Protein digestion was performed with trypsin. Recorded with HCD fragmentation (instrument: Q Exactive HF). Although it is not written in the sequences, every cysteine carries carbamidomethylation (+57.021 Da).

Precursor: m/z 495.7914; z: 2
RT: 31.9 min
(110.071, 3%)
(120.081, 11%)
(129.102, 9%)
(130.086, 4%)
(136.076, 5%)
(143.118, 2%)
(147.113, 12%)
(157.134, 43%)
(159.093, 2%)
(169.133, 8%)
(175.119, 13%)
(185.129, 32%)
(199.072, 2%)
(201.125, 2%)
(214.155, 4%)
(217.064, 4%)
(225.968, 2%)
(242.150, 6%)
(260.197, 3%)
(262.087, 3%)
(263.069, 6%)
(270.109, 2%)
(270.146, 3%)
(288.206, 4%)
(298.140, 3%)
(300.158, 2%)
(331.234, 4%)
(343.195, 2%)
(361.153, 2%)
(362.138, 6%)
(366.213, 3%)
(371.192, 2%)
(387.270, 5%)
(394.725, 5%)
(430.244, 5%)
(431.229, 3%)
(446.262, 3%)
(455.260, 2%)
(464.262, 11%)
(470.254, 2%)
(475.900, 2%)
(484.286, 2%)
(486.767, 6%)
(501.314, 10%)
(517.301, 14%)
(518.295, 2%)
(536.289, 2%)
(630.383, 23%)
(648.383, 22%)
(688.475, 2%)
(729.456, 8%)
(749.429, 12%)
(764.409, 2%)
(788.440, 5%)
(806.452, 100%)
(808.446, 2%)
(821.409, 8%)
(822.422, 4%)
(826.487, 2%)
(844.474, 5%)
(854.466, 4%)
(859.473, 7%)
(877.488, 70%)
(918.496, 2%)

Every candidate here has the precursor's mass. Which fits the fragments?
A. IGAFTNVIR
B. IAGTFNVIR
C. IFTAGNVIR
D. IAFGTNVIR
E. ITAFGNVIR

Candidate B, IAGTFNVIR.

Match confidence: secure, 99%
Peaks accounted for: immonium F (120.08), a2 (157.13), y1 (175.12), b2 (185.13), a3 (214.16), b3 (242.15), y2 (288.21), b4 (343.20), y6-H2O++ (366.21), y3 (387.27), y7-H2O++ (394.73), y8-H2O++ (430.24), y4-NH3 (484.29), y4 (501.31), y5 (648.38), y6 (749.43), y7-H2O (788.44), y7 (806.45), y8-H2O (859.47), y8 (877.49)